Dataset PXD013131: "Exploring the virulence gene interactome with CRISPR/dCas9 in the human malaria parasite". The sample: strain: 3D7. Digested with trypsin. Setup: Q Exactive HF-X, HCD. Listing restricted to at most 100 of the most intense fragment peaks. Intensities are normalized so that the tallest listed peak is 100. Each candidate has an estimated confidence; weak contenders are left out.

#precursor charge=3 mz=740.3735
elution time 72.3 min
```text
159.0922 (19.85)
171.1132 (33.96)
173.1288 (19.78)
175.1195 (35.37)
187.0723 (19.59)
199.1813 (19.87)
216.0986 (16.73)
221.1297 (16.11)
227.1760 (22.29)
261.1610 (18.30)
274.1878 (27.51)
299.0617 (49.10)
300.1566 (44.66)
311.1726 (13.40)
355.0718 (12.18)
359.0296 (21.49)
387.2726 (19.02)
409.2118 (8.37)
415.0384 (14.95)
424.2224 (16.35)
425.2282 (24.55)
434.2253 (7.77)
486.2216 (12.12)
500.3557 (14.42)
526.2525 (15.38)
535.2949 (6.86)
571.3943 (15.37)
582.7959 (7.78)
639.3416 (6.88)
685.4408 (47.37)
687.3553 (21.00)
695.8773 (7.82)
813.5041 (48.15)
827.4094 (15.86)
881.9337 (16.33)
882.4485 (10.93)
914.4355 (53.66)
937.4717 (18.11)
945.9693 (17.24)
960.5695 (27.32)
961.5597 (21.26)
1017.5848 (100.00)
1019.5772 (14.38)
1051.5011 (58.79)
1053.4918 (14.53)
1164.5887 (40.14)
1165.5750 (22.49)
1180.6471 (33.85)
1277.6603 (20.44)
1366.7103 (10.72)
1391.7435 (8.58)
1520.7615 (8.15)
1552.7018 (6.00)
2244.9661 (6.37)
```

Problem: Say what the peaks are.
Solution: 1051.50 y8 | 914.44 y7 | 1164.59 y9 | 175.12 y1 | 274.19 y2 | 687.36 y11-17^2+ | 1277.66 y10 | 173.13 a2 | 937.47 y15-17^2+ | 945.97 y15^2+ | 881.93 y14^2+ | 827.41 y6 | 526.25 y8^2+ | 311.17 b3-18 | 486.22 int(DQEL) | 695.88 y11^2+ | 582.80 y9^2+ | 639.34 y10^2+ | 535.29 y4

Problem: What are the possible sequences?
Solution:
#1 ISQQDQELIIHSYENFVR, probability 99%

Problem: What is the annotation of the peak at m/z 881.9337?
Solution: At m/z 881.9337: y14^2+, corresponding to the last 14 residues (DQELIIHSYENFVR), charge 2+.

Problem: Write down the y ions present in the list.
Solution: y1, y2, y4, y6, y7, y8, y9, y10, y11, y14 and y15.